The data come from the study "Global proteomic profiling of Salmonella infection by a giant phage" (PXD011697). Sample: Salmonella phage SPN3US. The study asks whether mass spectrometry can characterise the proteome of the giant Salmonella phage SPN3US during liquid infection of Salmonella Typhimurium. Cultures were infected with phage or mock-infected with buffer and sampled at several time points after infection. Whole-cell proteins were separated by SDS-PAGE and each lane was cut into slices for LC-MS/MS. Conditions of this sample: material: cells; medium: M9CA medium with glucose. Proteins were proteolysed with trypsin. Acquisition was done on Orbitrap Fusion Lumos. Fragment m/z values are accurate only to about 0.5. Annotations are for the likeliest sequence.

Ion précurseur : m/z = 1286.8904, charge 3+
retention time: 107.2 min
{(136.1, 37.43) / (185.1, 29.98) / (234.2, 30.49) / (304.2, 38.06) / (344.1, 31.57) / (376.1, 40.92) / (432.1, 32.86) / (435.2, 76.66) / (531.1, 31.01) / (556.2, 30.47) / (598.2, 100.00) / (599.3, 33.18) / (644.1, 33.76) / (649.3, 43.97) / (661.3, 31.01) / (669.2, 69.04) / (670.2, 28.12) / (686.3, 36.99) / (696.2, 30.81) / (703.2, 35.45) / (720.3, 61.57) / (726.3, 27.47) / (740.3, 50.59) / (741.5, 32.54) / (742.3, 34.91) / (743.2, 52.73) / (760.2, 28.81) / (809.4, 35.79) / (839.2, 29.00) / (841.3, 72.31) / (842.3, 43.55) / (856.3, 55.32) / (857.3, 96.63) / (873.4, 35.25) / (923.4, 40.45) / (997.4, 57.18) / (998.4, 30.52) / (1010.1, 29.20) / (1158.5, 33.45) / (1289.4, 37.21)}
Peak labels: {"y2 +SK": 234.2, "y4 +SN": 435.2, "y5 +Y": 598.2, "y6 +A": 669.2, "y7 +A": 740.3, "y8 +T": 841.3, "y10 +GV": 997.4, "b6": 696.2, "b7 +I": 809.4, "b8 +N": 923.4, "b9 +S": 1010.1, "imm Y": 136.1, "y5 M+1": 599.3, "y6 M+1": 670.2, "y8 M+1": 842.3, "y10 M+1": 998.4}
Sequence: NQDNHSINSQNGDGVGYTMAYEFDGFGVTAAYSNSK
Certainty: 90%
Lower-ranked matches: none in contention
Elemental formula: C164H236N46O61S
Monoisotopic mass: 3857.6500 Da
Bond coverage: 11 of 35
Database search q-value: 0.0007
Order taken from the database: N1-S6, Q10-F26, G27-V28, S33-N34, S35-K36